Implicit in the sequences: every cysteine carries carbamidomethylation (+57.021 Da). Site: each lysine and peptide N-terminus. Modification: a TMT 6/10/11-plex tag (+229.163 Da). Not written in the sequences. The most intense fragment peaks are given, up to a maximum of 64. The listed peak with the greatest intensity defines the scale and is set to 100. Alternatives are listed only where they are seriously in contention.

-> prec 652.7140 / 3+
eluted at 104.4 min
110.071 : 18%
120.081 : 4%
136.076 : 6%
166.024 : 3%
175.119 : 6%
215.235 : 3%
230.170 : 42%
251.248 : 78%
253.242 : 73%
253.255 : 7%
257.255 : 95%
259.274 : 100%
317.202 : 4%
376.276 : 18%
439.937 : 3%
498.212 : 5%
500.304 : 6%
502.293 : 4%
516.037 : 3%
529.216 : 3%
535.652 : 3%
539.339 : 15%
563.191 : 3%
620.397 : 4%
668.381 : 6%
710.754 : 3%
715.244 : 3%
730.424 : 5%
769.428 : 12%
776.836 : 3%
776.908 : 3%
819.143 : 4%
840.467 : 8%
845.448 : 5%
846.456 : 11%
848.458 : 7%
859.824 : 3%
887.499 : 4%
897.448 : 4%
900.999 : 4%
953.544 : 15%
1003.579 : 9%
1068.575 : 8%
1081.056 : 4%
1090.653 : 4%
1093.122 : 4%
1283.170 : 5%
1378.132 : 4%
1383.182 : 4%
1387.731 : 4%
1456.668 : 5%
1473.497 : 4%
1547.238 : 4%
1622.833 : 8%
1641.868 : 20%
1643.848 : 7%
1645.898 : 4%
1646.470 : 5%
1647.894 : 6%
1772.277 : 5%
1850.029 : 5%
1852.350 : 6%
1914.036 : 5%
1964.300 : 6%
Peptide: SVKDDLATEYK
Confidence: high, 90%
Other contenders: -
Calculated monoisotopic mass: 1955.1184 Da
Precursor error: +0.9 ppm
Intensity explained: 20%
Measured neutral mass: 1955.120 Da
Order not fixed by the main ion series: V2-D4
Labelled peaks: Imm-Y (136.076); whole tag (230.170); b1 (317.202); y1 (376.276); b5 2+ (502.293); y2 (539.339); y3 (668.381); y4 (769.428); y5 (840.467); y6 (953.544); b5 (1003.579); y7 (1068.575)

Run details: The sample under study is from Mytilus galloprovincialis. The sample: run type: fraction series; material: gills; mixed conditions: control, solvent control (acetone) and TDCPP 10 µg/L at 7 and 28 days; extract: high pH reversed-phase peptide fraction; fraction: fraction 4. Peptides were generated by digestion with trypsin. MS/MS acquired on LTQ Orbitrap Elite.